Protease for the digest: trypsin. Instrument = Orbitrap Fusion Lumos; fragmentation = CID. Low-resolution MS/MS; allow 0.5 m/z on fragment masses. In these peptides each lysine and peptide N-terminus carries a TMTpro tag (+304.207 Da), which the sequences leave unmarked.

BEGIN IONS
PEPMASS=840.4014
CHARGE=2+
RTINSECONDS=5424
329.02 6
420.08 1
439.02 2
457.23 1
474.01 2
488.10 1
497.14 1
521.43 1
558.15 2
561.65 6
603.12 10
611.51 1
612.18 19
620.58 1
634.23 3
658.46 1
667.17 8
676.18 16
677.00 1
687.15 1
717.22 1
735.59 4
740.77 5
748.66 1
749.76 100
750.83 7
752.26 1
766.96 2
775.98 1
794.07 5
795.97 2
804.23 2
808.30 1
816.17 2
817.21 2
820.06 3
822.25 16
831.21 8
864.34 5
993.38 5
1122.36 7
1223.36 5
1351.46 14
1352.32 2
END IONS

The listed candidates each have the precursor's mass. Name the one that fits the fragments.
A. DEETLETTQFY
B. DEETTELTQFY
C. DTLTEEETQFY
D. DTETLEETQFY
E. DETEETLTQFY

C
Matched fragment ions of the b and y series: 7 for A, 7 for B, 14 for C, 12 for D and 7 for E.

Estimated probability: 99%
Fragment assignments:
329.02,y2
558.15,y4
634.23,b3
831.21,p-H2O(2+)
864.34,b5
993.38,b6
1122.36,b7
1223.36,b8
1351.46,b9
1352.32,b9 M+1